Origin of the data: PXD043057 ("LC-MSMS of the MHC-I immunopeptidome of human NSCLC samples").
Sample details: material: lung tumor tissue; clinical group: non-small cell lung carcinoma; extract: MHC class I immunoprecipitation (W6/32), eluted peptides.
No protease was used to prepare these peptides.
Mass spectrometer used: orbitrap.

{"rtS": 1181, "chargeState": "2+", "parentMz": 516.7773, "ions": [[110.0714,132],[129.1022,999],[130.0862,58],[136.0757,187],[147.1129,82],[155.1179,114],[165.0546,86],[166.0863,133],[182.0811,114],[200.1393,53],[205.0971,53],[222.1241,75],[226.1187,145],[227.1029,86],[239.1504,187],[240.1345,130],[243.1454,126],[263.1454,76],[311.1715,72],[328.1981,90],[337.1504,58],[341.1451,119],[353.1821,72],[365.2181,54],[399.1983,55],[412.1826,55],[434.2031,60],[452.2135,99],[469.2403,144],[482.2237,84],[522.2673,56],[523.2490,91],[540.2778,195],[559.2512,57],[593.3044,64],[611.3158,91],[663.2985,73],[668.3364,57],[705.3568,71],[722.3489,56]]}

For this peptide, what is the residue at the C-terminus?
Phenylalanine, i.e. F.

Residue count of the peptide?
9 residues in total.

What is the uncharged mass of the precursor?
Computed: 1031.540 Da. Method: (m/z − 1.00728) × 2.

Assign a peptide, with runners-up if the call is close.
- KQAPENKAF (99%)

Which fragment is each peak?
b2-H2O at 239.15; y1 at 166.09; y4++ at 240.13; b3 at 328.20; b3-NH3 at 311.17; y6++ at 353.18; y6 at 705.36; b6 at 668.34; y3 at 365.22

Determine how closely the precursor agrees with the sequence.
The m/z calculates to 516.7773, so the error is +0.1 ppm.

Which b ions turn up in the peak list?
b3 and b6.

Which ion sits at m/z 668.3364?
mz=668.3364; ion=b6; description=the first 6 residues (KQAPEN), charge 1+